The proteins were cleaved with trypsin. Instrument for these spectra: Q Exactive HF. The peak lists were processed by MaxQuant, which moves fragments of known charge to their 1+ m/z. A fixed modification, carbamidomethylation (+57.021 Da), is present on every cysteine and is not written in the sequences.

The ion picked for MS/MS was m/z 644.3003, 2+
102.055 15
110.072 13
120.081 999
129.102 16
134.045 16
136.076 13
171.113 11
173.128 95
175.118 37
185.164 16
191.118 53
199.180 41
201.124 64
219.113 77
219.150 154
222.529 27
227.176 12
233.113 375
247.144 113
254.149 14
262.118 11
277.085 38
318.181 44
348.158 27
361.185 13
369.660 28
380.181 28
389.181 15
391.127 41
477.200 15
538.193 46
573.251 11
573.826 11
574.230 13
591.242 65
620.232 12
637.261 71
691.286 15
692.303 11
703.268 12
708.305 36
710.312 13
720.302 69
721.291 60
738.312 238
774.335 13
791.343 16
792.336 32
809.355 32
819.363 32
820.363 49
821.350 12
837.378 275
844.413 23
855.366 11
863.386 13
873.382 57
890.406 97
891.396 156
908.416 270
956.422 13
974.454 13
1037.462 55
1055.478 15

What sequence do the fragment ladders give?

Precursor m/z 644.3003, charge 2+, neutral mass 1286.586 Da.

y ladder (C-terminus first), start = water + proton (19.018):
y1 134.045: +115.027 = D
y2 233.113: +99.068 = V
y3 380.181: +147.068 = F
From the last y ion to the intact peptide (MH+): 907.41 = an unassigned stretch

b series, N-terminal end first, starting from the mass of a proton (1.007):
b2 201.124: +200.117 = a gap that fits L/I + S, or T + V (order open)
b3 348.158: +147.034 = M(+15.99)
b4 477.200: +129.042 = E
b5 591.242: +114.042 = N
b6 738.312: +147.070 = F
b7 837.378: +99.066 = V
b8 908.416: +71.038 = A
b9 1055.478: +147.062 = F
Mass difference, last b ion to MH+ minus H2O: 214.10 = a gap that fits D + V (order open)

What the steps support is [gap 200.117]M(+15.99)ENFVAFVD; they leave the rest open.

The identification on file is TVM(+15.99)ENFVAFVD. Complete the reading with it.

200.117: TV, 200.116 by calculation
Its calculated mass is 1286.585 Da, and the precursor gives 1286.586.

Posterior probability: 0.99
Fragment ions: 134.045 y1; 233.113 y2; 380.181 y3; 201.124 b2; 348.158 b3; 477.200 b4; 591.242 b5; 738.312 b6; 837.378 b7; 908.416 b8; 1055.478 b9; 720.302 b6-H2O; 721.291 b6-NH3; 819.363 b7-H2O; 844.413 b8-CH4SO; 890.406 b8-H2O; 891.396 b8-NH3; 173.128 a2; 710.312 a6; 171.113 int VA; 191.118 int AF-CO; 219.113 int AF; 219.150 int FV-CO; 247.144 int FV; 262.118 int NF; 277.085 int M(+15.99)E; 318.181 int FVA; 361.185 int NFV; 391.127 int M(+15.99)EN; 538.193 int M(+15.99)ENF; 102.055 immonium E; 120.081 immonium F